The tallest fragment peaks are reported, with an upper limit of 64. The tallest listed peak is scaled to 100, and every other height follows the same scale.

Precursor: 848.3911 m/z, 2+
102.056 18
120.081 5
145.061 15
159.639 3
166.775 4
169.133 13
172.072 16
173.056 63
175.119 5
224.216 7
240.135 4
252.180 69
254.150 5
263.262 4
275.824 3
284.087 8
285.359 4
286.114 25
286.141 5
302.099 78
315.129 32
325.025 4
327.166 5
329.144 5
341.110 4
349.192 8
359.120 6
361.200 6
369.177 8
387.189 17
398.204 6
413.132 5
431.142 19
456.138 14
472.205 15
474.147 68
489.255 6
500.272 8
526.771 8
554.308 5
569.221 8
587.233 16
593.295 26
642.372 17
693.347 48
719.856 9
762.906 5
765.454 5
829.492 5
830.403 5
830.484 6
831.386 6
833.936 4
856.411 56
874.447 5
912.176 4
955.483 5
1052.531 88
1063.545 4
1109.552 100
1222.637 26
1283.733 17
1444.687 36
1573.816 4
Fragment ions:
- y1 +R, 175.119
- y2 +W, 361.200
- y3 +Q, 489.255
- y5 +GF, 693.347
- y6 +Y, 856.411
- y7 +V, 955.483
- y8 +P, 1052.531
- y8^2, 526.771
- y9 +G, 1109.552
- y10 +L, 1222.637
- b1 +[Carbamyl]-E, 173.056
- b2 +E, 302.099
- b3 +G, 359.120
- b4 +D, 474.147
- b5 +L, 587.233
- b2-H2O, 284.087
- b3-H2O, 341.110
- b4-H2O, 456.138
- b5-H2O, 569.221
- a1, 145.061
- int. GPV, 254.150
- int. GDL, 286.141
- E immonium, 102.056
- F immonium, 120.081
Top hit: [Carbamyl]-EEGDLGPVYGFQWR
Estimated confidence: 99%
Modifications: carbamylation on the N-terminus
Chemical formula: C77H106N20O24
Monoisotopic mass: 1694.7689 Da
Explained intensity: 60%
Bonds covered: 12 of 13
From protein: Thymidylate synthase (TYMS, P04818)
Order not shown by the fragments: G10-F11

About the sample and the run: Material from Homo sapiens was analysed. Experimental condition: material: cells; strain: 143B.TK- and its rho0 derivative (mixed); method: SILAC labelling, Q Exactive; silac mix: rho0 cells versus parental 143B.TK- cells. Digestion protease: trypsin. Ion dissociation was performed by HCD.